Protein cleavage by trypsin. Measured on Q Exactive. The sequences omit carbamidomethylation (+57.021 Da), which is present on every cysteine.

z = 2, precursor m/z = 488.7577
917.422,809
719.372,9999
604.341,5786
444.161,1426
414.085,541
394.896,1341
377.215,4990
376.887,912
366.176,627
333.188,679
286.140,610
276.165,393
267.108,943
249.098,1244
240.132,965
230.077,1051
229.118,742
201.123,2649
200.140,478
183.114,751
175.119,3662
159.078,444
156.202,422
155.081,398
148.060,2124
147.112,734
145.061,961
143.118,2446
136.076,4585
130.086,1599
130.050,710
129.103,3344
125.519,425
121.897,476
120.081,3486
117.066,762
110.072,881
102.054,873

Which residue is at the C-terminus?
R, that is, arginine.

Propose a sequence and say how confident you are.
SGLDNITTR
P(correct): 99%
Alternative assignments: -

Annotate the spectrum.
719.372 y6; 604.341 y5; 377.215 y3; 175.119 y1; 201.123 LD-CO internal; 230.077 DN internal; 240.132 b3-H2O; 145.061 b2; 117.066 a2; 229.118 LD internal; 286.140 GLD internal; 276.165 y2